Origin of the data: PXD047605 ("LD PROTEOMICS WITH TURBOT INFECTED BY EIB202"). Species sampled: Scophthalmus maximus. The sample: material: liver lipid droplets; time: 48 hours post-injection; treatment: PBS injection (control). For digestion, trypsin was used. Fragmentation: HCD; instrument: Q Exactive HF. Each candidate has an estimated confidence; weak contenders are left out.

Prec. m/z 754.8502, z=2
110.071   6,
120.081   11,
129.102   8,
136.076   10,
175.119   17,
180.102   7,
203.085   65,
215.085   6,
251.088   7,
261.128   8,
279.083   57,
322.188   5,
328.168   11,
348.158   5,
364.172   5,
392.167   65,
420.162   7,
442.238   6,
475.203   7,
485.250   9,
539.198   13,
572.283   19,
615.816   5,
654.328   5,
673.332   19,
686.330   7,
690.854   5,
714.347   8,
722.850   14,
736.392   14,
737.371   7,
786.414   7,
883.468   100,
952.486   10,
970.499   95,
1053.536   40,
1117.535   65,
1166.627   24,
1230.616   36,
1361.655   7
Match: M[Oxidation]MLM[Oxidation]SPLTSYFR - fair, 80%; or MM[Oxidation]LM[Oxidation]SPLTSYFR - speculative, 20%
The doubt is over which residue is modified.
Protein: Microsomal glutathione S-transferase 1.1 (LOC118301297, A0A8D3BC97)
Taxon: Scophthalmus maximus
Measured neutral mass: 1507.686 Da
Matched peaks (first sequence): 120.08 (F immonium), 136.08 (Y immonium), 175.12 (y1), 215.09 (b2-CH4SO), 251.09 (a2), 261.13 (LM[Oxidation] internal), 279.08 (b2), 322.19 (y2), 328.17 (b3-CH4SO), 348.16 (LM[Oxidation]S internal), 364.17 (a3), 392.17 (b3), 442.24 (y7^2), 475.20 (b4-CH4SO), 485.25 (y3), 539.20 (b4), 572.28 (y4), 615.82 (y10^2), 673.33 (y5), 722.85 (prec-CH4SO^2), 786.41 (y6), 883.47 (y7), 952.49 (y8-H2O), 970.50 (y8), 1053.54 (y9-CH4SO), 1117.54 (y9), 1166.63 (y10-CH4SO), 1230.62 (y10), 1361.66 (y11)